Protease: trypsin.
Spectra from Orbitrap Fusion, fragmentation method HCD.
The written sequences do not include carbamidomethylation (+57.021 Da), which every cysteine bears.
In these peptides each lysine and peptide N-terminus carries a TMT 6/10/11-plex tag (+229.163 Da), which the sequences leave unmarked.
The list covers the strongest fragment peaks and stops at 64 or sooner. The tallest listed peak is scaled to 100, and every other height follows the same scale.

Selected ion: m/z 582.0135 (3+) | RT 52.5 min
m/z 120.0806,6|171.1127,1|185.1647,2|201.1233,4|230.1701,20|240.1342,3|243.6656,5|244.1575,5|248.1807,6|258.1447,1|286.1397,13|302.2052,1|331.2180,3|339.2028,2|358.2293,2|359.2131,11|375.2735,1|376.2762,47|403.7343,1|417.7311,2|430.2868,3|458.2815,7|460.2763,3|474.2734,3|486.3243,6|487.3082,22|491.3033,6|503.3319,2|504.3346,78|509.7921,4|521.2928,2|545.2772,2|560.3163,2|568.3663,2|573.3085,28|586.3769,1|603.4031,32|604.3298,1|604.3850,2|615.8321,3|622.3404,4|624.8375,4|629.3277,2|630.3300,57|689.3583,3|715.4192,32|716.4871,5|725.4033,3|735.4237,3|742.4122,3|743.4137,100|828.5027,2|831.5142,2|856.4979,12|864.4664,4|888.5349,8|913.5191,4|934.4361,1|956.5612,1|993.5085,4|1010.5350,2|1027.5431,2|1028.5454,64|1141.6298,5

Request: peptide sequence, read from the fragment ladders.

For precursor m/z 582.0135 and charge 3+: neutral mass 1743.019 Da.

y series | from C-terminus | start H2O + H+ (19.018):
y1 376.2762: +357.2584 = K(+229.16)
y2 504.3346: +128.0584 = Q
y3 603.4031: +99.0685 = V
y4 716.4871: +113.0840 = L/I
y5 831.5142: +115.0271 = D
y6 888.5349: +57.0207 = G
Difference between MH+ and the last y ion: 855.49 = an open gap

The b ladder begins at 1.007 (a proton) and is read from the N-terminus:
b1 359.2131: +358.2058 = E with the terminal +229.16
b2 458.2815: +99.0684 = V
b3 573.3085: +115.0270 = D
b4 630.3300: +57.0215 = G
b5 743.4137: +113.0837 = L/I
b6 856.4979: +113.0842 = L/I
b7 913.5191: +57.0212 = G
b8 1028.5454: +115.0263 = D
b9 1141.6298: +113.0844 = L/I
Step from the final b ion to the whole peptide (MH+ - H2O): 584.39 = an open gap

The peptide that matches is EVDGLIGDLVQK, with a calculated mass of 1743.018 Da. Telling L from I takes more than these masses.

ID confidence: 99%
Annotation:
743.4137  b5
504.3346  y2
1028.5454  b8
630.3300  b4
376.2762  y1
603.4031  y3
715.4192  a5
573.3085  b3
487.3082  y2-NH3
230.1701  cleaved tag
286.1397  int DGL
856.4979  b6
359.2131  b1
888.5349  y6
458.2815  b2
486.3243  y2-H2O
716.4871  y4
244.1575  y2-NH3++
1141.6298  b9
913.5191  b7
725.4033  b5-H2O
331.2180  a1
430.2868  a2
831.5142  y5
828.5027  a6
1010.5350  b8-H2O
171.1127  int GL
302.2052  y3++